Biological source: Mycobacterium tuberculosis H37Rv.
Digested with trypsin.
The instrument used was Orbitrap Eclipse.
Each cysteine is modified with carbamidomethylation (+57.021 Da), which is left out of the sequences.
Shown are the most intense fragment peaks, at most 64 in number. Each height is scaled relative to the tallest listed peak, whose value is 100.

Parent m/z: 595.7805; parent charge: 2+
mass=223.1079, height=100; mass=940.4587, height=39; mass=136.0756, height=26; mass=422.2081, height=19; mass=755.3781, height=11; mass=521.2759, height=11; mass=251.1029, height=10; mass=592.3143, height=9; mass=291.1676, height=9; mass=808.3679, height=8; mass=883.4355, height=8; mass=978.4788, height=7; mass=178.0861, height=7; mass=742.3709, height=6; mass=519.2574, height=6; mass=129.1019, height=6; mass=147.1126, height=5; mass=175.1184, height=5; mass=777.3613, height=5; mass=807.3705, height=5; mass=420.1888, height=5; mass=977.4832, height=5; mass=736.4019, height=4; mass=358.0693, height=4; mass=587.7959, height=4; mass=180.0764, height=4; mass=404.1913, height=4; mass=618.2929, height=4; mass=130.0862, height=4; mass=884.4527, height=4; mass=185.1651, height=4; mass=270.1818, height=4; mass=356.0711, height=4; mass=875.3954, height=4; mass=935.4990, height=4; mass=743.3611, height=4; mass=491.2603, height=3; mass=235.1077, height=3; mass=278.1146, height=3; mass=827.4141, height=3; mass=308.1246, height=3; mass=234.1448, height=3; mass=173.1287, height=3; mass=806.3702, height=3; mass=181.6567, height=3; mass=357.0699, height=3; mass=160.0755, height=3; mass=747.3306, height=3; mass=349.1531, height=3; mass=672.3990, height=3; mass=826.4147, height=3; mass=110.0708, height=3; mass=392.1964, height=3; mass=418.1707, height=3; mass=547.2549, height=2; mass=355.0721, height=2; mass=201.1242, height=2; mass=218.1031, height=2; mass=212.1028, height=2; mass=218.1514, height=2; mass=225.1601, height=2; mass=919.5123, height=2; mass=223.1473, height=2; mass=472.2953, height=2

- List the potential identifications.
  1. SYGGAYAVMGSK - 99%

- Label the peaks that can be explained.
  129.1019 y1-18; 130.0862 y1-17; 136.0756 imm. Y; 147.1126 y1; 223.1079 a2; 234.1448 y2; 235.1077 int AY; 251.1029 b2; 278.1146 int YGG; 291.1676 y3; 308.1246 b3; 349.1531 int YGGA; 418.1707 b5-18; 422.2081 y4; 521.2759 y5; 592.3143 y6; 755.3781 y7; 826.4147 y8; 883.4355 y9; 940.4587 y10

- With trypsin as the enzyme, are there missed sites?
  No site was missed.

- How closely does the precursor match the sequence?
  The m/z should be 595.7792 in theory, so the error is +2.3 ppm.